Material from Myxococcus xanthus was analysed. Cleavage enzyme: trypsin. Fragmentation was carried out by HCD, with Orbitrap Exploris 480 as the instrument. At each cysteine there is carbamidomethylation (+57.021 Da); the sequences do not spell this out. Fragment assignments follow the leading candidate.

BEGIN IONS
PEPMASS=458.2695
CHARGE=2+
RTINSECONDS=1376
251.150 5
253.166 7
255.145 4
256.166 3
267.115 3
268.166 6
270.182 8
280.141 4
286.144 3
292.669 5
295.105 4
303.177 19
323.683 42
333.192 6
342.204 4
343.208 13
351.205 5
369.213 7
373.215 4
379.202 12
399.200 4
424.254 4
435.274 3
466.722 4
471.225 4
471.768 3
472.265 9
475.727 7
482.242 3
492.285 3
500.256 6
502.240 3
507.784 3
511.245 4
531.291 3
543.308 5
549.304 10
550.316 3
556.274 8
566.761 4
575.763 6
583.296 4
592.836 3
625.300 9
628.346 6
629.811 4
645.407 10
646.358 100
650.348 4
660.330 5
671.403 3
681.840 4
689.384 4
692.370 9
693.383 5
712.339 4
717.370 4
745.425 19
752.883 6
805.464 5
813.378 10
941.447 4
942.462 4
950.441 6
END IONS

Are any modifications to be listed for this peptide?
No modifications to list.

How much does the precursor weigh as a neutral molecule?
914.524 Da; that is (m/z − 1.00728) times 2.

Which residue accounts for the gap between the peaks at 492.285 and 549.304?
The residue matching the gap of 57.019 is glycine (G), residue mass 57.021.

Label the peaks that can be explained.
y3 (379.202), y4 (492.285), y5 (549.304), y6 (646.358), y6 2+ (323.683), y7 (745.425), y7 2+ (373.215), b3 (270.182), b5 (424.254), y5-H2O (531.291), y6-H2O (628.346), internal-PGL (268.166), internal-PGLT (369.213), internal-PGLTM (500.256)

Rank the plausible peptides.
1. GIVPGLTMK | 99%
Likely interfering peptide: AVGVAALVEAHTEAHAER, 4+, precursor 458.49. Ions: y5 (583.296), y6 (712.339), y7 (813.378), y8 (950.441)